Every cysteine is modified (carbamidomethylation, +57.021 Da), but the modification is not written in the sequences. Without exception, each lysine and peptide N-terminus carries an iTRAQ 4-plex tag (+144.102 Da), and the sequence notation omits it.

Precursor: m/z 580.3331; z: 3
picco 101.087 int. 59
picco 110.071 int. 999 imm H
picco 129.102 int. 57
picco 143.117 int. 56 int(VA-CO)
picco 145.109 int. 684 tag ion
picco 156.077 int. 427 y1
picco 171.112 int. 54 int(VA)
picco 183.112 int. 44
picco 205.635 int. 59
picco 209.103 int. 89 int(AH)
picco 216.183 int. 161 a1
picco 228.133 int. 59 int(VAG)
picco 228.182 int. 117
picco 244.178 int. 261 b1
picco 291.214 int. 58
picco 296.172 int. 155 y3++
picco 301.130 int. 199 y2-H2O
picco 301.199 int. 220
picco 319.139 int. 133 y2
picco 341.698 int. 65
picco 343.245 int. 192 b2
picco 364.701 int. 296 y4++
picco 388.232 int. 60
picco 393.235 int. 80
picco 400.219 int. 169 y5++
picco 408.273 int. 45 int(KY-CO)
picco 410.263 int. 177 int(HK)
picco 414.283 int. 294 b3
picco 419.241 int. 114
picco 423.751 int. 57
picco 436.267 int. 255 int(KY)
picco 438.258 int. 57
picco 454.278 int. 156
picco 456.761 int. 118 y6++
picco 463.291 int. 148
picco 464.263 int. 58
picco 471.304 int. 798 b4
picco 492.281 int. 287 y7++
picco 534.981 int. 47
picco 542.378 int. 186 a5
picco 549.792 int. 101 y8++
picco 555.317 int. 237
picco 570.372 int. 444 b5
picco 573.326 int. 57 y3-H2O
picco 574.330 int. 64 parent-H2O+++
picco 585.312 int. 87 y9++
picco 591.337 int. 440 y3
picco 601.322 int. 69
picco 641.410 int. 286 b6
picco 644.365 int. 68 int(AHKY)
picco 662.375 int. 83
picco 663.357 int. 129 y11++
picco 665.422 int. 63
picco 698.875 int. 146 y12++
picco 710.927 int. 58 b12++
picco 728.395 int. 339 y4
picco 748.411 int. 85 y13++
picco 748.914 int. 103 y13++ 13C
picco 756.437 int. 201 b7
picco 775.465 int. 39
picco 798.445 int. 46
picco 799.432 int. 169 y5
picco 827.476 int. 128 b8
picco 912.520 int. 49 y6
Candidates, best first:
  VVAGVAN[Deamidated]ALAHKYH (confident, 99%)
Modifications: deamidation on N7; Formula: C74[13C]6H127N21[15N]2O20; Monoisotopic mass: 1737.9770 Da; Bond coverage: 13 of 13; Neutral mass: 1737.977 Da; Order taken from the database: none

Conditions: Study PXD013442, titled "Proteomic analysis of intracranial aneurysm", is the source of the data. Species of origin: Homo sapiens. Experimental condition: material: brain vessel tissue; groups in itraq mix: control and three intracranial aneurysm subgroups (pooled). Enzyme used for proteolysis: trypsin. Measured on LTQ Orbitrap (HCD).